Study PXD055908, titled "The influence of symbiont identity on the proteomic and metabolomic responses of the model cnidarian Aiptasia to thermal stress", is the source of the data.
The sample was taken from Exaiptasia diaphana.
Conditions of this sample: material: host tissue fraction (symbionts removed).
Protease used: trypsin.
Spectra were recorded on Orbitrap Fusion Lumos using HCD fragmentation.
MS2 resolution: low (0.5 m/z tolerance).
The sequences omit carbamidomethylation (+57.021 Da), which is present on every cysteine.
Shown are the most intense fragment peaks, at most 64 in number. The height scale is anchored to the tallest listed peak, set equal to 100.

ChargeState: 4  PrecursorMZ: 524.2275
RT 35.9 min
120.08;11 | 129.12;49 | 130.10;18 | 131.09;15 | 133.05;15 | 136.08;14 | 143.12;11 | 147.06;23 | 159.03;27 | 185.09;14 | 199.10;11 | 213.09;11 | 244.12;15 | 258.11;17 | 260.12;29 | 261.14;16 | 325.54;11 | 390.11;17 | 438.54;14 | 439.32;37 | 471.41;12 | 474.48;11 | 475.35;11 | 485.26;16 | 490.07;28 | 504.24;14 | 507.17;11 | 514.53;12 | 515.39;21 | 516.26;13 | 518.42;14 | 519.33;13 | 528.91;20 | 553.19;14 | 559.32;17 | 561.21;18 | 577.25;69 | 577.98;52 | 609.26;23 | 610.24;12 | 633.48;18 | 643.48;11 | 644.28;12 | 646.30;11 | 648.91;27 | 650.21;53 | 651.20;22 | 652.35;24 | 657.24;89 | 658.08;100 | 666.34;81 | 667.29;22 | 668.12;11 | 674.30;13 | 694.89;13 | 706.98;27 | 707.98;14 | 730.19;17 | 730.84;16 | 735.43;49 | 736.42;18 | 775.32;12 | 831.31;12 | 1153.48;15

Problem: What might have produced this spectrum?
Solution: KEDCSCWHNNIPYENK
Confidence: very strong

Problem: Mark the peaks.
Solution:
ion	m/z
y10++	658.08
b10++	666.34
y5	650.21
y1-H2O	129.12
y7++ or y10+++	439.32
imm. W	159.03
y1	147.06
b9++	609.26
y5 isotope	651.20
b2	258.11
y3	390.11
y2-NH3	244.12
y4	553.19
imm. Y	136.08